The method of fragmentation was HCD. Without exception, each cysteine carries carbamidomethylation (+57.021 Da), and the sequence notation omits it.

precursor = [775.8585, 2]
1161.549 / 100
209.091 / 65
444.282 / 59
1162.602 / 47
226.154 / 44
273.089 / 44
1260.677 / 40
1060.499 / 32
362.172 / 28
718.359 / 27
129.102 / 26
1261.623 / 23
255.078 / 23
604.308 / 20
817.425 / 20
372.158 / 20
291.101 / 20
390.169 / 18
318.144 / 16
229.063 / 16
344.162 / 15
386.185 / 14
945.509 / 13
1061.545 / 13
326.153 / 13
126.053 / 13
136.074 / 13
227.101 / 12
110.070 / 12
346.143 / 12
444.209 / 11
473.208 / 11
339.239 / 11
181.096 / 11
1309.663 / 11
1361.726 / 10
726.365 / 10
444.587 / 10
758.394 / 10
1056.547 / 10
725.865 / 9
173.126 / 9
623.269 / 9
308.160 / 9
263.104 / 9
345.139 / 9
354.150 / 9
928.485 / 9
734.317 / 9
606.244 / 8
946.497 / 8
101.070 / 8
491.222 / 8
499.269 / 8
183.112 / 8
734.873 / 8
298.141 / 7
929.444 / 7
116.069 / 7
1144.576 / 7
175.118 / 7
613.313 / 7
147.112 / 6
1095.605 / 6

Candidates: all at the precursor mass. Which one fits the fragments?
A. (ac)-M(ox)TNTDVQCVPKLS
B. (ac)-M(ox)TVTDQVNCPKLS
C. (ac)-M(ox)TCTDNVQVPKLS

B: (ac)-M(ox)TVTDQVNCPKLS. Matches among the b and y ions: 2 for A, 11 for B and 2 for C.

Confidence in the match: secure
What each peak is:
- y4, 444.282
- y5, 604.308
- y6, 718.359
- y7, 817.425
- y9, 1060.499
- y10, 1161.549
- b2, 291.101
- b3, 390.169
- b4, 491.222
- b5, 606.244
- b6, 734.317
- b2-CH4SO, 227.101
- b2-H2O, 273.089
- b3-H2O, 372.158
- b4-H2O, 473.208
- a2, 263.104
- a3, 362.172
- internal-PKL, 339.239
- internal-TDQ, 345.139
- internal-CPK, 386.185
- internal-VTDQ, 444.209
- internal-CPKL, 499.269
- immonium Q, 101.070